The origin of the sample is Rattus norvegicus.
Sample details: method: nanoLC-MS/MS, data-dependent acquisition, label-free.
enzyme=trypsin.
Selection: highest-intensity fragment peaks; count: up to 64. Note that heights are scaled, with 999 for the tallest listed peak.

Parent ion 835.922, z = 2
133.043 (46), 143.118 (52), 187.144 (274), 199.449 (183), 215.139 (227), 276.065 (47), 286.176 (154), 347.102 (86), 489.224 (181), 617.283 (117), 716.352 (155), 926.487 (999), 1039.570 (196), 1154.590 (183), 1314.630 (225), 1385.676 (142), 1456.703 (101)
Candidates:
1. TIAAC(+57.02)N(+0.98)LPIVQGPC(+57.02)R - secure
Modifications: carbamidomethylation on C5, deamidation on N6 and carbamidomethylation on C14
Chemical formula: C70H119N21O22S2
Backbone bonds with an ion: 9 of 14
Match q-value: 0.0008
Protein: Protein AMBP (Ambp, Q64240)
Measured neutral mass: 1669.829 Da
Residues whose order the peaks leave open: T1-I2, P8-I9, G12-R15
Matched peaks: {"133.043": "immonium C(cam)", "187.144": "a2", "215.139": "b2", "276.065": "internal C(+57.02)N(+0.98)", "286.176": "b3", "347.102": "internal AC(+57.02)N(+0.98)", "489.224": "y4", "617.283": "y5", "716.352": "y6", "926.487": "y8", "1039.570": "y9", "1154.590": "y10", "1314.630": "y11", "1385.676": "y12", "1456.703": "y13"}